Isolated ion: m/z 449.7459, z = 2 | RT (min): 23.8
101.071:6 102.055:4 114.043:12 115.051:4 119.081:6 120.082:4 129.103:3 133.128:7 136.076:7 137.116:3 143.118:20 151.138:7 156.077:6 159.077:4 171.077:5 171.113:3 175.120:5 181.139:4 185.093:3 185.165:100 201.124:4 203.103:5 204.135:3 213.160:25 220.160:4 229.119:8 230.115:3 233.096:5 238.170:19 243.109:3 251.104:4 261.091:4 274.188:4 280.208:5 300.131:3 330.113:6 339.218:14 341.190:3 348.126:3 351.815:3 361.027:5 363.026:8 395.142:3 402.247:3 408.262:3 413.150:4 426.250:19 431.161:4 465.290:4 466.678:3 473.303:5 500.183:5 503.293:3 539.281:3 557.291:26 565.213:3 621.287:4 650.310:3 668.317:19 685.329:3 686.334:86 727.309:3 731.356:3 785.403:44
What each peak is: y1 +K[Label:2H(4)] = 151.138, y2 +S = 238.170, y3 +T = 339.218, y4 +S = 426.250, y5 +M = 557.291, y6 +E = 686.334, y7 +V = 785.403, b2 +IV = 213.160, y1-H2O = 133.128, y2-H2O = 220.160, y5-H2O = 539.281, y6-H2O = 668.317, a2 = 185.165, internal VE-CO = 201.124, internal VE = 229.119, internal EM-CO = 233.096, internal EM = 261.091, imm(E) = 102.055
First choice: IVEMSTSK[Label:2H(4)] (prob. 99%)
Mods: a SILAC label on K8; Molecular formula: C37H63[2H]4N9O14S; Precursor mass error: -0.8 ppm; Intensity explained: 66%; Cleavages seen: 7 of 7; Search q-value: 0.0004; Observed mass: 897.477 Da; Stretches of unproven order: none

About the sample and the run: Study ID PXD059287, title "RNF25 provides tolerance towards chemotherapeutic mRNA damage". The sample was prepared from Homo sapiens. SILAC HAP1 lysates (RIPA, 500 mM NaCl, sonication) pooled 1:1:1, acetone precipitated, trypsin digested; diGly antibody or TiO2 enrichment, SCX fractionation, StageTips; nanoLC C18 55 cm, DDA top15 HCD on Orbitrap. Conditions of this sample: strain: HAP1; material: cells; dose: 5 µM; time: 4 hours; extract: diGly (ubiquitin remnant) peptide enrichment. Proteolysis was carried out with trypsin. Precursors were fragmented using HCD; instrument: Q Exactive Plus.